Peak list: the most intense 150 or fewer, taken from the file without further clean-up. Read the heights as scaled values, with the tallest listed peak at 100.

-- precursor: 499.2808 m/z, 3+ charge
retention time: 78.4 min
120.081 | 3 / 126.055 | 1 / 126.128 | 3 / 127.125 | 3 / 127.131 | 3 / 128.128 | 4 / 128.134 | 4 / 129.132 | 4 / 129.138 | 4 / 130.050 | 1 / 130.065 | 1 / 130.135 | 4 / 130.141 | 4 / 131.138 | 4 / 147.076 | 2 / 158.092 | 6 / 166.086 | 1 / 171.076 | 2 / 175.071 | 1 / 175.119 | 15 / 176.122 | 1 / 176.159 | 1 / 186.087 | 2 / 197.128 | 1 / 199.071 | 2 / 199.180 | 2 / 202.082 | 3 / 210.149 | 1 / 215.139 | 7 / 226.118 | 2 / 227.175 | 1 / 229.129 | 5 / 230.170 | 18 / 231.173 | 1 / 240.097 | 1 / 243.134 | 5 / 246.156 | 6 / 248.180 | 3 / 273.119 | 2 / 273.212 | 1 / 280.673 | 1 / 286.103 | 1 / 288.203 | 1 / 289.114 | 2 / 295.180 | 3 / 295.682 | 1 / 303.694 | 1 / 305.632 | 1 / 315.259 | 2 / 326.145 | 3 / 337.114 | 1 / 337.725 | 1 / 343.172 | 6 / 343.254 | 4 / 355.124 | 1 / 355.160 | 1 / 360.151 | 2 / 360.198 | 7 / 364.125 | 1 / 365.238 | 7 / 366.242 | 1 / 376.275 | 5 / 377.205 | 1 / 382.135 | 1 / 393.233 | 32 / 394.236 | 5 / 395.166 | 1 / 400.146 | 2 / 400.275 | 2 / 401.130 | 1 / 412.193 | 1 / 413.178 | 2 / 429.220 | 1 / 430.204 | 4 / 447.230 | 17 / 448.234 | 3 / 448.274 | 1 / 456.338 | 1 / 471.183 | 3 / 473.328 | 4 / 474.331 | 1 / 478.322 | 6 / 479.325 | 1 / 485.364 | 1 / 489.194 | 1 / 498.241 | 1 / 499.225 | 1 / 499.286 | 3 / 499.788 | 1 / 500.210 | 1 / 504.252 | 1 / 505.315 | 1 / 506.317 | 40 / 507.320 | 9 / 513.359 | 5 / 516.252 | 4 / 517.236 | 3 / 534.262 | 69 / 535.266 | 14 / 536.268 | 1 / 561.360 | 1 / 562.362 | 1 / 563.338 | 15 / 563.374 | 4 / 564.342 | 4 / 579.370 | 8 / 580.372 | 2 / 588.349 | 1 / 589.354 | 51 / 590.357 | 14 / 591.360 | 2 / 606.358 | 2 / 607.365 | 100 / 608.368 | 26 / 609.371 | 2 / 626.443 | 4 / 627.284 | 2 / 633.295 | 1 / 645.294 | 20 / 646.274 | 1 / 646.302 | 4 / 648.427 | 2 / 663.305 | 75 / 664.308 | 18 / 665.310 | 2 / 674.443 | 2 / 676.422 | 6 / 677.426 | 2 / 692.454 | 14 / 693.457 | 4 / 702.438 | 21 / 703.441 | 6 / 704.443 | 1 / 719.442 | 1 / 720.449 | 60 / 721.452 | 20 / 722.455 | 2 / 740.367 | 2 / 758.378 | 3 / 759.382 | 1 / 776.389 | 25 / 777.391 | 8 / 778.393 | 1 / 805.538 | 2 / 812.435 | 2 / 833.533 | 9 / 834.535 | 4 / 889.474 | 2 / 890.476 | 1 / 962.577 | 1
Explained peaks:
175.119  y1
246.156  y2
360.198  y3
447.230  y4
534.262  y5
663.305  y6
776.389  y7
889.474  y8
393.233  b1
506.317  b2
607.365  b3
720.449  b4
833.533  b5
962.577  b6
158.092  y1-NH3
229.129  y2-NH3
343.172  y3-NH3
429.220  y4-H2O
430.204  y4-NH3
516.252  y5-H2O
517.236  y5-NH3
645.294  y6-H2O
646.274  y6-NH3
758.378  y7-H2O
589.354  b3-H2O
702.438  b4-H2O
365.238  a1
478.322  a2
579.370  a3
692.454  a4
805.538  a5
147.076  int SS-CO
175.071  int SS
186.087  int NA
197.128  int LT-H2O
199.180  int LL-CO
202.082  int SN
215.139  int LT
227.175  int LL
243.134  int LE
273.119  int SNA
289.114  int SSN
360.151  int SSNA
230.170  tag ion
126.128  tag reporter
127.125  tag reporter
127.131  tag reporter
128.128  tag reporter
128.134  tag reporter
129.132  tag reporter
129.138  tag reporter
130.135  tag reporter
130.141  tag reporter
131.138  tag reporter
176.122  y1 iso1
231.173  tag ion iso1
366.242  a1 iso1
394.236  b1 iso1
448.234  y4 iso1
479.325  a2 iso1
507.320  b2 iso1
535.266  y5 iso1
536.268  y5 iso2
580.372  a3 iso1
590.357  b3-H2O iso1
591.360  b3-H2O iso2
608.368  b3 iso1
609.371  b3 iso2
646.302  y6-H2O iso1
664.308  y6 iso1
665.310  y6 iso2
693.457  a4 iso1
703.441  b4-H2O iso1
704.443  b4-H2O iso2
721.452  b4 iso1
722.455  b4 iso2
759.382  y7-H2O iso1
777.391  y7 iso1
778.393  y7 iso2
834.535  b5 iso1
890.476  y8 iso1
Putative IDs: {"[TMT6plex]-YLTLLESSNAR": 0.99}
Chemical formula: C63[13C]4H111N16[15N]O21 | Intensity explained: 86% | Backbone bonds with an ion: 10 of 10

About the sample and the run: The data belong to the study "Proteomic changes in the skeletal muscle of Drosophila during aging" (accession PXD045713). This sample is of Drosophila melanogaster origin. Conditions of this sample: run type: fraction series; strain: w1118; material: thorax (skeletal muscle), male; mixed conditions: age 1 week and 8 weeks; fraction: 6. Digestion was done with trypsin. Fragmentation was carried out by HCD, with Orbitrap Fusion as the instrument.